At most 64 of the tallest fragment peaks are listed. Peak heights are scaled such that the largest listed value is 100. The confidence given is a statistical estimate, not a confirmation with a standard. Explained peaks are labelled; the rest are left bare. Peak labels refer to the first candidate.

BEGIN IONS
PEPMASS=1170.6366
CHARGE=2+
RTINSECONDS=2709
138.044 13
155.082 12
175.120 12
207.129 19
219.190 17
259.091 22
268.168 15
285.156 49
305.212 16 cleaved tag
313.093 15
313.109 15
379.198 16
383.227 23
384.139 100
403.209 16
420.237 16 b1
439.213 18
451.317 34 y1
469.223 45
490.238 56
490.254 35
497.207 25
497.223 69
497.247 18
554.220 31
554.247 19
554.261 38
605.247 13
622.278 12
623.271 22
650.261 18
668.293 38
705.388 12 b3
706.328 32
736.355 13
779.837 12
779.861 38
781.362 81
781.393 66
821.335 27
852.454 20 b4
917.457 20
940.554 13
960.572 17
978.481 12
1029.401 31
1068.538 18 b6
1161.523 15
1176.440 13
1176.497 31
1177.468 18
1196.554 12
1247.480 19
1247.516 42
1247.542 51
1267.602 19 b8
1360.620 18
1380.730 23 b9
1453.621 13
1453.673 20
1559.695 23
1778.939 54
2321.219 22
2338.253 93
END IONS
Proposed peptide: (+304.21)-DWVFTDQALPADLIK(+304.21) (90%)
Mods: an iTRAQ 8-plex tag on the N-terminus and an iTRAQ 8-plex tag on K15
Mass error: -17.1 ppm
Explained intensity: 9%
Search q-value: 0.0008
Residues whose order the peaks leave open: W2-V3, T5-D6, Q7-A8, P10-I14

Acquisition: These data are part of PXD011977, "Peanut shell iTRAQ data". The analysed material came from Arachis hypogaea. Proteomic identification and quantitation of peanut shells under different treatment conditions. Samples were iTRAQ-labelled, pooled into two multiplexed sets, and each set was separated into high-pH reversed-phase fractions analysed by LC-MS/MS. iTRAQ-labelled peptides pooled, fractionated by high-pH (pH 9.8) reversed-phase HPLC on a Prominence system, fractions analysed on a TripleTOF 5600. The digesting enzyme was trypsin. Recorded on TripleTOF 5600.